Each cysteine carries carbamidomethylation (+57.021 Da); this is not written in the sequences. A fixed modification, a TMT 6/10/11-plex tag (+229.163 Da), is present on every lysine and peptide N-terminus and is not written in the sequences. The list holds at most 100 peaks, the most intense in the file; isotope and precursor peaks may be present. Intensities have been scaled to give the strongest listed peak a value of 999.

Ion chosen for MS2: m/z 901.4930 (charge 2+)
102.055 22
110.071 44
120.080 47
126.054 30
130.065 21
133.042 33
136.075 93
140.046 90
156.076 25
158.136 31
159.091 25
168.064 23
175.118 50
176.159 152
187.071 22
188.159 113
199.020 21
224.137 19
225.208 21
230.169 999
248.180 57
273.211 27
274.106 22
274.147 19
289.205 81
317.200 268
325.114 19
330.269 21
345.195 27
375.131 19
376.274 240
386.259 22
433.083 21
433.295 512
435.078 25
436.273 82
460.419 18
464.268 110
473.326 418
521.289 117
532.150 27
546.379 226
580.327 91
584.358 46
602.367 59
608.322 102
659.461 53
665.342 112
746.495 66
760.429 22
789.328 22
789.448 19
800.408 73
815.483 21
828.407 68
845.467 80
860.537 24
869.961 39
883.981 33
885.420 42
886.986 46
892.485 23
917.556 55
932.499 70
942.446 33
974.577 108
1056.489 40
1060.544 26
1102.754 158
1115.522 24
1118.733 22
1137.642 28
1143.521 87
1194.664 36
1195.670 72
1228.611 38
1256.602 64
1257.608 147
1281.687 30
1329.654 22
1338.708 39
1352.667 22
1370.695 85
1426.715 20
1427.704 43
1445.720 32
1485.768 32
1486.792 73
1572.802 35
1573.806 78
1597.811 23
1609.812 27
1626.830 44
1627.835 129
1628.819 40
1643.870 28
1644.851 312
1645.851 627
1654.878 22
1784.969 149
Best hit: SFGSGYGGNSLLGK, probability 99%
Mods: only the fixed ones
Theoretical neutral mass: 1800.9776 Da
Error: -3.4 ppm
Cleavages seen: 13 of 13
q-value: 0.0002
Taxon: Nematostella vectensis
Peaks accounted for:
| m/z | ion |
|---|---|
| 376.274 | y(1) |
| 433.295 | y(2) |
| 546.379 | y(3) |
| 659.461 | y(4) |
| 746.495 | y(5) |
| 860.537 | y(6) |
| 917.556 | y(7) |
| 974.577 | y(8) |
| 1137.642 | y(9) |
| 1194.664 | y(10) |
| 1281.687 | y(11) |
| 1338.708 | y(12) |
| 1485.768 | y(13) |
| 317.200 | b(1) |
| 464.268 | b(2) |
| 521.289 | b(3) |
| 608.322 | b(4) |
| 665.342 | b(5) |
| 828.407 | b(6) |
| 885.420 | b(7) |
| 942.446 | b(8) |
| 1056.489 | b(9) |
| 1143.521 | b(10) |
| 1256.602 | b(11) |
| 1426.715 | b(13) |
| 1352.667 | b(12)-NH3 |
| 289.205 | a(1) |
| 436.273 | a(2) |
| 580.327 | a(4) |
| 800.408 | a(6) |
| 1115.522 | a(10) |
| 1228.611 | a(11) |
| 892.485 | parent-H2O²⁺ |
| 120.080 | Imm-F |
| 136.075 | Imm-Y |
| 230.169 | tag ion |

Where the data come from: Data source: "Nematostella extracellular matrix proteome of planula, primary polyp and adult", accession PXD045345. The sample material stems from Nematostella vectensis. Proteins were cut into peptides with trypsin. Instrument | Q Exactive.